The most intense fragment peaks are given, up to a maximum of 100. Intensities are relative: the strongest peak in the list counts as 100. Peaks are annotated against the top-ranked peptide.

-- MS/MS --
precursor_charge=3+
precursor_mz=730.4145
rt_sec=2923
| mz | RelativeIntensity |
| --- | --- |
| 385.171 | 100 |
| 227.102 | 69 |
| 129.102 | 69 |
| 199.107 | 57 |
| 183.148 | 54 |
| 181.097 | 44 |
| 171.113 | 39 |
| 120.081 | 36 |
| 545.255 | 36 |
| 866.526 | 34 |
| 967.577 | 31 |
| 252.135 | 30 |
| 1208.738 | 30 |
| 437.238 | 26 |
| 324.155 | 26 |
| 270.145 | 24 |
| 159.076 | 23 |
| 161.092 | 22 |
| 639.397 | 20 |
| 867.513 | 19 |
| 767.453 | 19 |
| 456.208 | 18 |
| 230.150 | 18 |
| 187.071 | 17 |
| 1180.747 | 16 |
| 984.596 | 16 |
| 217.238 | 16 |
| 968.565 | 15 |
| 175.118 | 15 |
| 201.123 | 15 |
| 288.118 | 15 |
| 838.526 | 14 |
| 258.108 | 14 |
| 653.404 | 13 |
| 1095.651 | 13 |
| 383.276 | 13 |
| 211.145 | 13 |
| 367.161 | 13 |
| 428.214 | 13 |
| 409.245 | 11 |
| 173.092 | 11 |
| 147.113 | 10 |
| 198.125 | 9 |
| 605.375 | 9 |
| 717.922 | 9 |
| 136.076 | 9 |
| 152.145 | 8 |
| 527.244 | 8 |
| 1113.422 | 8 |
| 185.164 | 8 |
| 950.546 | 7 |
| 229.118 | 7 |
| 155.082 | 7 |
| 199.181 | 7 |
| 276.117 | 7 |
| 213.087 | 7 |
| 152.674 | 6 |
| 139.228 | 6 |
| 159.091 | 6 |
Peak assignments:
| m/z | ion |
|---|---|
| 161.092 | y2 +AA |
| 276.117 | y3 +D |
| 545.255 | y6 +PTA |
| 383.276 | b3 +IIR |
| 639.397 | b6 +AGQ |
| 767.453 | b7 +Q |
| 866.526 | b8 +V |
| 967.577 | b9 +T |
| 1095.651 | b10 +K |
| 1208.738 | b11 +I |
| 653.404 | b12++ +P |
| 717.922 | b13++ +E |
| 258.108 | y3-H2O |
| 527.244 | y6-H2O |
| 950.546 | b9-NH3 |
| 199.181 | a2 |
| 838.526 | a8 |
| 1180.747 | a11 |
| 252.135 | int PTA-H2O |
| 270.145 | int PTA |
| 288.118 | int TAD |
| 324.155 | int PEP |
| 385.171 | int PTAD |
| 409.245 | int PIPT |
| 437.238 | int IPEP |
| 456.208 | int PTADA |
Possible identities:
#1 IIRAGQQVTKIPEPIPTADAA (99%)
Calculated monoisotopic mass: 2188.2216 Da | Error: +0.0 ppm | Explained intensity: 46% | Cleavages seen: 12 of 20 | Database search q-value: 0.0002 | Observed mass: 2188.222 Da

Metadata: Proteins were digested with trypsin. The data come from Q Exactive HF.